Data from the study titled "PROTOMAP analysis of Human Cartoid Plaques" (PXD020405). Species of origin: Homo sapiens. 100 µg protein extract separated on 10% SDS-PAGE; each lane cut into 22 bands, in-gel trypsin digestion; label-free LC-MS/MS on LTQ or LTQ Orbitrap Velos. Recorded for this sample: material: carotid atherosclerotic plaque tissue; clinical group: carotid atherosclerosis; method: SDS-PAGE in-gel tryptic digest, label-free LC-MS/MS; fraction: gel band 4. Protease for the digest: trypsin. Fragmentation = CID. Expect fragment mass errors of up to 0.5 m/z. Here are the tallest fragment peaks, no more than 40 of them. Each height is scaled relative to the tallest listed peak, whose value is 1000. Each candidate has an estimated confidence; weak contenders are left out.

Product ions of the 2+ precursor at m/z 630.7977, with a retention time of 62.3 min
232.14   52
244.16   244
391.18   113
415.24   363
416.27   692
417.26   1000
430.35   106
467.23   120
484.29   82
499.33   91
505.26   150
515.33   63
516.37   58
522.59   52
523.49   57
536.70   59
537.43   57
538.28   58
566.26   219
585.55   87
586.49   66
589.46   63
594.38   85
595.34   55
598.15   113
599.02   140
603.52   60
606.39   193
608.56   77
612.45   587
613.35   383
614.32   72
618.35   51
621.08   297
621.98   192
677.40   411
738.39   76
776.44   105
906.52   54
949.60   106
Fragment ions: 232.14 y2 | 505.26 y4 | 606.39 y5 | 677.40 y6 | 776.44 y7 | 467.23 b4-H2O | 738.39 b7-H2O | 566.26 b5-H2O or y10++
Best hit: EPEEVATC(pam)VGR
Match probability: 0.75
Observed mass: 1259.581 Da